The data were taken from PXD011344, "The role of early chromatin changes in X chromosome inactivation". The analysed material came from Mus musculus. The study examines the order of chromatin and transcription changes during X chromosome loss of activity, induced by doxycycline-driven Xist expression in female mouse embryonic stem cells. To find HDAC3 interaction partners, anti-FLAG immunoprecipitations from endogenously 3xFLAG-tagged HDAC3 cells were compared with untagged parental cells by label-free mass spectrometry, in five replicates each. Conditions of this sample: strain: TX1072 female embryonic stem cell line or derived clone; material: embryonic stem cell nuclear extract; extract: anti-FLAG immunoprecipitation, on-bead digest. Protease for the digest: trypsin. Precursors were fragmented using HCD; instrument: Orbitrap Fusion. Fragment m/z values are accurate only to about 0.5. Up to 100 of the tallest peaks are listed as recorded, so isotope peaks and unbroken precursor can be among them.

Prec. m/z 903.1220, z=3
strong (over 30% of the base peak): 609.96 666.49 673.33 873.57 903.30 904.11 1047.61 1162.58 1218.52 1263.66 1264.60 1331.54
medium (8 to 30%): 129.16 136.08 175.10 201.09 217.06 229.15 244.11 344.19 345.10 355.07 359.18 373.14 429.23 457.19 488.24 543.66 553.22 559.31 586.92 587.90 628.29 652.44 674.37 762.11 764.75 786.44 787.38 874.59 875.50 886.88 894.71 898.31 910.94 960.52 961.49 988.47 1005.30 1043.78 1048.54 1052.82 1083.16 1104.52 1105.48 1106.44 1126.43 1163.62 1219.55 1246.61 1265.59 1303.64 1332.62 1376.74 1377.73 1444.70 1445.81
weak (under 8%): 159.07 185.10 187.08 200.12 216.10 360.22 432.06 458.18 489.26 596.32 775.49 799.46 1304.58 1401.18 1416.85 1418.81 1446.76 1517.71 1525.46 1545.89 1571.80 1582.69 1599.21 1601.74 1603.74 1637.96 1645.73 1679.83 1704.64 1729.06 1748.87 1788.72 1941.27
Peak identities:
175.10: y1
201.09: a2
229.15: b2
344.19: b3
359.18: y3
429.23: a4
457.19: b4
488.24: y4
559.31: y5
609.96: b10²⁺
666.49: b11²⁺
673.33: y6
674.37: y6+i
786.44: y7
787.38: y7+i
873.57: y8
960.52: y9
988.47: y18²⁺
1043.78: y19-H2O²⁺
1047.61: y10
1048.54: y10+i
1052.82: y19²⁺
1104.52: b9
1126.43: y20²⁺
1162.58: y11
1163.62: y11+i
1218.52: b10
1219.55: b10+i
1246.61: y12-NH3
1263.66: y12
1264.60: y12+i
1303.64: a11
1331.54: b11
1332.62: b11+i
1376.74: y13
1377.73: y13+i
1416.85: a12
1444.70: b12
1445.81: b12+i
1545.89: b13
1603.74: y15
Interpretation: IDDIFERSQNIITDSSSLNAEAIR (firm, 99%)
Calculated mass: 2706.3461 Da | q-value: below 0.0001 | Organism: Mus musculus | Order taken from the database: I1-D2, R7-Q9, A22-I23